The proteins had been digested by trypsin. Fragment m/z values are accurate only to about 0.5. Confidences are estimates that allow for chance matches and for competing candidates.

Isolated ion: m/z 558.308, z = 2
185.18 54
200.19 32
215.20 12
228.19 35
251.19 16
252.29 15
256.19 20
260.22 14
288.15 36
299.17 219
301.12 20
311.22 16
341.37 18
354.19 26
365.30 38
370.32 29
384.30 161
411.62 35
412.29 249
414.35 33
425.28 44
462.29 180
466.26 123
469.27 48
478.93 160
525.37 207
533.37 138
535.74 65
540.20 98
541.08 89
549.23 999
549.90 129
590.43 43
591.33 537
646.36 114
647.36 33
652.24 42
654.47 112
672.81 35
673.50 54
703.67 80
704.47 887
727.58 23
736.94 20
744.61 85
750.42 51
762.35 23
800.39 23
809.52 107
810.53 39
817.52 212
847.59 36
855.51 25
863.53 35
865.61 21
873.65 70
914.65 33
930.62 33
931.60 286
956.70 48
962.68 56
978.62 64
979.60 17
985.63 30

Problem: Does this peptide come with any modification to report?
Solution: Yep: a heavy SILAC label on R9.

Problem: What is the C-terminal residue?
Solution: Arginine, i.e. R.

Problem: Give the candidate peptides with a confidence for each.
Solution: AINIIEYNR[Label:13C(6)15N(4)] (prob. 99%)

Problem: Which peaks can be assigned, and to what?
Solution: p-H2O++ 549.23 | y5 704.47 | y4 591.33 | y7 or b8 931.60 | b4 412.29 | y2 or b3 299.17 | y6 or b7 817.52 | b5 525.37 | y3 462.29 | a4 384.30 | y7++ 466.26 | b6 654.47

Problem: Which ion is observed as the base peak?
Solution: m/z 549.23: p-H2O++, the whole peptide after loss of water.

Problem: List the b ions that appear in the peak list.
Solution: b4, b5 and b6.

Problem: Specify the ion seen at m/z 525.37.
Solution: That's b5 at m/z 525.37, in other words the first 5 residues (AINII), charge 1+.

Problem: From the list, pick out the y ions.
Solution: y3, y4, y5 and y7.